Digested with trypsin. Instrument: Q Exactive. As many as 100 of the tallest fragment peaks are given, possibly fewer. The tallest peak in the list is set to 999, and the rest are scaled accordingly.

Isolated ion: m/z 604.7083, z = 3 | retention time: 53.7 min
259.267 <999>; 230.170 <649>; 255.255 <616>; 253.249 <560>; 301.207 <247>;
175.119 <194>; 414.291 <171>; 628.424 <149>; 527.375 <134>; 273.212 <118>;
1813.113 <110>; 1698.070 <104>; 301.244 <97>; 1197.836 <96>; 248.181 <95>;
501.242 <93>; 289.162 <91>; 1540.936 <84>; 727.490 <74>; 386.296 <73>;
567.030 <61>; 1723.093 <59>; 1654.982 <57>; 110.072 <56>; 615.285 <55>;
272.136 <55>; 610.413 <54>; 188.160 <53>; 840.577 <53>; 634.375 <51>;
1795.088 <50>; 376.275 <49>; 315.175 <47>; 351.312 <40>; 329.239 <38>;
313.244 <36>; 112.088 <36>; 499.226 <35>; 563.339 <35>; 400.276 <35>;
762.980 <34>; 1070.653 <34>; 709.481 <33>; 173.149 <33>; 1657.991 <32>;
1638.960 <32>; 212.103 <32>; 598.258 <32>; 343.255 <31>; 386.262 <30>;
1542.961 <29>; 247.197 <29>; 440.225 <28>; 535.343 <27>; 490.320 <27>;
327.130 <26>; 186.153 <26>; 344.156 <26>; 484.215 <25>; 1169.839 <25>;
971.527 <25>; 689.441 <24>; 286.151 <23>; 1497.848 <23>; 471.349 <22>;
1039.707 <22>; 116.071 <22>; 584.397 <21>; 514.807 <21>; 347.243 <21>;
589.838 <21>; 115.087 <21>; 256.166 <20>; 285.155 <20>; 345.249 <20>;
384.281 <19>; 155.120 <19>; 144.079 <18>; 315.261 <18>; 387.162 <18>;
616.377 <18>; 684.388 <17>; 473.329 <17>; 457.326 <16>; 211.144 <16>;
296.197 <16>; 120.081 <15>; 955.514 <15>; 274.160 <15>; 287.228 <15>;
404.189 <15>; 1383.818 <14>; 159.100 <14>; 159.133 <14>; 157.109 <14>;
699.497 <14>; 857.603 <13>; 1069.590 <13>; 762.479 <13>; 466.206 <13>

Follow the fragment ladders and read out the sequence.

Precursor at m/z 604.7083 and 3+, hence neutral mass 1811.103 Da.

y series read C-terminus first; origin at water plus a proton (19.018):
y2 289.162: +270.144 = a gap that fits N + R (order open)
y3 404.189: +115.027 = D
y5 615.285: +211.096 = a gap that fits N + P (order open)
MH+ - last y ion: 1196.83 = a gap that this step does not resolve

b ions read from the N-terminal end; the starting point is a proton (1.007):
b1 301.207: +300.200 = A with the terminal +229.16
b2 414.291: +113.084 = L/I
b3 527.375: +113.084 = L/I
b4 628.424: +101.049 = T
b5 727.490: +99.066 = V
b6 840.577: +113.087 = L/I
b7 1197.836: +357.259 = K(+229.16)

The steps fix [TMT6plex]-ALLTVLK[TMT6plex][211.096]D[270.144], where a mass stands for residues that they leave open. L = Leu or Ile.

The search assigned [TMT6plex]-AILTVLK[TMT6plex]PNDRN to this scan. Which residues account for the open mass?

The gap of 211.096 is PN, calculated 211.096.
The gap of 270.144 is RN, calculated 270.144.
Calculated mass 1811.103 Da; observed 1811.103 Da.

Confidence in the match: 95%
Marked peaks:
112.088  imm(R-NH3)
230.170  tag ion
272.136  y_2-NH3
273.212  a_1
289.162  y_2
301.207  b_1
327.130  internal PND
386.296  a_2
387.162  y_3-NH3
404.189  y_3
414.291  b_2
527.375  b_3
598.258  y_5-NH3
610.413  b_4-H2O
615.285  y_5
628.424  b_4
634.375  y_9-H2O++
684.388  internal K[TMT6plex]PND
699.497  a_5
709.481  b_5-H2O
727.490  b_5
762.479  b_10++
840.577  b_6
955.514  y_6-NH3
1169.839  a_7
1197.836  b_7